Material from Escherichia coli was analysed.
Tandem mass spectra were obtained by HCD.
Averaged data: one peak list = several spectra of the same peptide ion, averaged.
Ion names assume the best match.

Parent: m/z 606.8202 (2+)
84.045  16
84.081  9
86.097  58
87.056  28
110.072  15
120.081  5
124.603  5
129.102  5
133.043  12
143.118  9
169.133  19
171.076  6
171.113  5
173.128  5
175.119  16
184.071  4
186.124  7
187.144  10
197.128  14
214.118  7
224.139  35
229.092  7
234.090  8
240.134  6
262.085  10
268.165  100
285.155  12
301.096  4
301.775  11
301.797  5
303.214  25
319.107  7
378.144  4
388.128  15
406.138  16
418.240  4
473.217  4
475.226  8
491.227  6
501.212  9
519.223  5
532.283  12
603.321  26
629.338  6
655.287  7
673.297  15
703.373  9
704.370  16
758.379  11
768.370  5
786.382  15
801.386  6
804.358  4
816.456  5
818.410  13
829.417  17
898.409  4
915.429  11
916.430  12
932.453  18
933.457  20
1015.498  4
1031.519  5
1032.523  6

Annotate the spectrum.
imm. E-H2O 84.045 | imm. L/I 86.097 | imm. N 87.056 | a2 143.118 | b2 171.113 | y1 175.119 | b3 285.155 | y6 629.338 | y7 758.379 | y8 829.417

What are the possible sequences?
GLNVAEATNAPR
Assignment confidence: 99%

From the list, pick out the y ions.
y1, y6, y7 and y8.

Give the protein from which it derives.
Glutathione hydrolase proenzyme (ggt, P18956), residues 502 to 513.